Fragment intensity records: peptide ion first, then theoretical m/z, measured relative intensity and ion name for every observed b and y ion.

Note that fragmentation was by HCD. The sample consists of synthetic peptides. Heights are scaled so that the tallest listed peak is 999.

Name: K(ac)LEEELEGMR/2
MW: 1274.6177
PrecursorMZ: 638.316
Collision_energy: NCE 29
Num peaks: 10
175.119 180 y1
284.197 370 b2
363.181 180 y3
413.239 140 b3
492.223 110 y4
605.308 150 y5
734.350 170 y6
863.393 310 y7
992.435 999 y8
1105.519 240 y9

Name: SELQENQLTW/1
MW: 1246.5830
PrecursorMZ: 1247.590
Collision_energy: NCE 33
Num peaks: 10
205.097 160 y1
217.082 999 b2
306.145 280 y2
330.166 739 b3
458.225 669 b4
587.267 729 b5
701.310 420 b6
829.369 679 b7
942.453 170 b8
1043.500 40 b9

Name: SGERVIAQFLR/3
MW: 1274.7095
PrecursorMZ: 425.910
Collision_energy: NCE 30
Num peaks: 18
145.061 130 b2
175.119 420 y1
215.606 60 b4(2+)
265.140 70 b5(2+)
288.203 340 y2
321.682 80 b6(2+)
430.204 420 b4
435.271 999 y3
501.814 70 y8(2+)
529.273 939 b5
563.330 739 y4
566.335 360 y9(2+)
594.846 639 y10(2+)
634.367 939 y5
642.357 589 b6
713.394 380 b7
747.451 70 y6
841.453 100 b8

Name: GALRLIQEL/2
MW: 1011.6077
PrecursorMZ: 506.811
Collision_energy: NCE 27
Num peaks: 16
129.066 79 b2
132.102 595 y1
242.150 90 b3
261.145 236 y2
312.713 101 b6(2+)
376.742 404 b7(2+)
389.203 180 y3
398.251 168 b4
441.264 326 b8(2+)
502.287 22 y4
511.335 213 b5
624.419 999 b6
752.478 977 b7
771.472 56 y6
881.520 550 b8
884.556 56 y7

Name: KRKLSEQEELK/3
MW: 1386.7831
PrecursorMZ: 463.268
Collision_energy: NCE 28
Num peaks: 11
147.113 300 y1
260.197 400 y2
371.732 150 b6(2+)
435.761 100 b7(2+)
500.283 200 b8(2+)
518.282 100 y4
564.804 999 b9(2+)
621.346 500 b10(2+)
630.351 150 y10(2+)
646.341 100 y5
862.415 50 y7

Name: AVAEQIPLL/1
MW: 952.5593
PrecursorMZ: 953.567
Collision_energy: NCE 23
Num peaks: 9
242.150 10 b3
342.239 100 y3
371.193 40 b4
455.323 50 y4
499.251 190 b5
583.381 10 y5
612.335 999 b6
709.388 30 b7
822.472 60 b8

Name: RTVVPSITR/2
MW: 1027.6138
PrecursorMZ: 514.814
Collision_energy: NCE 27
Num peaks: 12
175.119 999 y1
258.156 60 b2
276.167 50 y2
427.758 90 b8(2+)
456.293 350 b4
573.336 300 y5
640.378 160 b6
672.404 110 y6
753.462 380 b7
771.472 120 y7
854.509 460 b8
872.520 699 y8

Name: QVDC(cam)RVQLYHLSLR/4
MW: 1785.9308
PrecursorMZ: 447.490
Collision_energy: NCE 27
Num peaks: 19
175.119 50 y1
228.134 10 b2
244.663 10 y4(2+)
313.193 190 y5(2+)
330.150 20 b5(2+)
343.161 10 b3
375.235 240 y3
394.724 80 y6(2+)
428.923 160 y10(3+)
451.266 70 y7(2+)
482.266 879 y11(3+)
488.319 370 y4
520.609 999 y12(3+)
553.631 120 y13(3+)
564.830 50 y9(2+)
625.378 220 y5
659.293 20 b5
780.409 20 y12(2+)
788.441 70 y6

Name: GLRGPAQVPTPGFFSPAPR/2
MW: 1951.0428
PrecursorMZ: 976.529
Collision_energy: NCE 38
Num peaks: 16
175.119 158 y1
272.172 210 y2
327.214 315 b3
384.235 105 b4
440.262 210 y4
527.294 105 y5
552.325 105 b6
680.384 158 b7
779.452 315 b8
975.505 210 y9
1131.627 105 b12
1173.605 999 y11
1272.674 210 y12
1400.732 53 y13
1512.796 53 b15
1625.844 105 y16

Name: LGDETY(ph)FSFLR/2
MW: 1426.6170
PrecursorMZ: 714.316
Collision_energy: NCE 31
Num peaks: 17
171.113 150 b2
175.119 290 y1
286.140 440 b3
288.203 220 y2
415.182 80 b4
435.271 260 y3
507.228 190 y7(2+)
516.230 20 b5
522.303 450 y4
571.750 20 y8(2+)
669.372 779 y5
759.260 20 b6
912.402 769 y6
1013.449 999 y7
1142.492 110 y8
1257.519 200 y9
1314.540 450 y10

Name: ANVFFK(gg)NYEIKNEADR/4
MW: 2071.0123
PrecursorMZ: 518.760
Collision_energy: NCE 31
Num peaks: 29
175.119 210 y1
181.095 10 y3(2+)
186.087 999 b2
285.156 250 b3
290.146 60 y2
361.183 190 y3
366.685 240 y6(2+)
379.856 20 y9(3+)
423.227 340 y7(2+)
432.224 60 b4
487.749 190 y8(2+)
490.226 150 y4
498.583 90 y11(3+)
547.606 490 y12(3+)
569.280 410 y9(2+)
579.293 40 b5
596.629 519 y13(3+)
604.269 629 y5
626.302 609 y10(2+)
629.651 110 y14(3+)
732.363 310 y6
747.371 480 y11(2+)
820.905 559 y12(2+)
845.448 160 y7
856.426 20 b13(2+)
894.439 280 y13(2+)
974.490 70 y8
1137.553 30 y9
1251.596 50 y10

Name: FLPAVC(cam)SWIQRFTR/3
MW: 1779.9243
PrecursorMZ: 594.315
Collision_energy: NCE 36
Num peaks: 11
175.119 130 y1
261.160 60 b2
276.167 10 y2
410.743 10 y6(2+)
423.235 30 y3
503.783 10 y7(2+)
547.299 80 y8(2+)
627.314 330 y9(2+)
676.848 619 y10(2+)
712.367 769 y11(2+)
760.893 999 y12(2+)